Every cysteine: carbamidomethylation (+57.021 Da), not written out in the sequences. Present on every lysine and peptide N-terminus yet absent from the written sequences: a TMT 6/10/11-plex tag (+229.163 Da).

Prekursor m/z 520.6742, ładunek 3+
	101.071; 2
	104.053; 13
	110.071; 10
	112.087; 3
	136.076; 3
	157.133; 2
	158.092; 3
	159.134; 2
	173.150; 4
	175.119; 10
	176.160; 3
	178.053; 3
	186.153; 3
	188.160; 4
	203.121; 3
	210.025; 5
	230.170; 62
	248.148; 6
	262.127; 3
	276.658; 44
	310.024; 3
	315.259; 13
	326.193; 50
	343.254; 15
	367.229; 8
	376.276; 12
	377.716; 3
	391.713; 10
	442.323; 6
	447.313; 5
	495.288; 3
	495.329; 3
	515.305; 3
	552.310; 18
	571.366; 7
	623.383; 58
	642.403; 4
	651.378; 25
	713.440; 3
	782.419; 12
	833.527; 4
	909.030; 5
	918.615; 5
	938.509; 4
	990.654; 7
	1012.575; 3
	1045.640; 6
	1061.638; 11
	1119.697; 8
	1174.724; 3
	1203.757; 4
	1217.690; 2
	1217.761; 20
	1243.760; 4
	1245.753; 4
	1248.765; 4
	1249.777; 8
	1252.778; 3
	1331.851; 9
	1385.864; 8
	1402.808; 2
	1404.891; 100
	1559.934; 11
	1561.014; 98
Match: IVEAANKK
Assignment confidence: probable
PTMs: only the fixed ones; Explained intensity: 19%; Bonds covered: 6 of 7; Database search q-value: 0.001; Protein match: NADH dehydrogenase [ubiquinone] 1 alpha subcomplex assembly factor 2 (NDUFAF2, Q8N183); Position in protein: 51-58; Organism: Homo sapiens; Observed mass: 1559.001 Da; Residues the ladder does not order: N6-K7
Peak assignments: y1 = 376.276, y4 = 918.615, y5^2 = 495.329, y7 = 1217.761, b1 = 343.254, b2 = 442.323, b3 = 571.366, b4 = 642.403, b5 = 713.440, a1 = 315.259, tag ion = 230.170

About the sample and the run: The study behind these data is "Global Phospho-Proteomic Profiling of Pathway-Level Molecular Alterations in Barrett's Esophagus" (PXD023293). Organism: Homo sapiens. Experimental condition: material: esophageal biopsy; multiplexed: Barrett's esophagus, paired adjacent normal and non-Barrett's control biopsies. The proteins had been digested by trypsin. The data come from Q Exactive HF-X. Peaks come from MaxQuant's processed lists, in which most multiply charged fragments are given as 1+.